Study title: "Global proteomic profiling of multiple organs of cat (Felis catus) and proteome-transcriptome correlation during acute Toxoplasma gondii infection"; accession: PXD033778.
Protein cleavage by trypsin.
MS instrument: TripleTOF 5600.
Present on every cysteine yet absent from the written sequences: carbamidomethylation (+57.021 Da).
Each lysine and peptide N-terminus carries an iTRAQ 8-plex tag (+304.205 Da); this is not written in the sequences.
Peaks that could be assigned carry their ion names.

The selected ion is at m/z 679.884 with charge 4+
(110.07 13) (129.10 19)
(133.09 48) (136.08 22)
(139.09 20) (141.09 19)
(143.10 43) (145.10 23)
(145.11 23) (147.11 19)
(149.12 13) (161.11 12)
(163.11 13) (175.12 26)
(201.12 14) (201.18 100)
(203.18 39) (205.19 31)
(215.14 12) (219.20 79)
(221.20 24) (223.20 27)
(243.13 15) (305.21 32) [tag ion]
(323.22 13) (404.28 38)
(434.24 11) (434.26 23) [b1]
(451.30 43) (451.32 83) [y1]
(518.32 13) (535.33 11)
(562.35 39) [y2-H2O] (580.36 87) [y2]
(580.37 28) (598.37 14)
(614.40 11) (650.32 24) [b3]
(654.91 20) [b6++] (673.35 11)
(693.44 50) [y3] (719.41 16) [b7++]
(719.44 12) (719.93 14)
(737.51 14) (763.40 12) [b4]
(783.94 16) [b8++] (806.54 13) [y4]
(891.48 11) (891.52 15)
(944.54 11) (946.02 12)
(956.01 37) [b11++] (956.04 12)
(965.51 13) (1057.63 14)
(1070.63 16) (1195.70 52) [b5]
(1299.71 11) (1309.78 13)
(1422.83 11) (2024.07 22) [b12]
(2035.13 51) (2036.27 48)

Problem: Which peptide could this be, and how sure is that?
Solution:
- ESELKLEEQTDLLEK: very high, 99%

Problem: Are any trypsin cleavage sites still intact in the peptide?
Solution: The sequence shows 1: after K5.

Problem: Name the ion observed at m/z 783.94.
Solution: m/z 783.94 represents b8++, namely the first 8 residues (ESELKLEE), charge 2+.

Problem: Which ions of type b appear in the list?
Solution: b1, b3, b4, b5, b6, b7, b8, b11 and b12.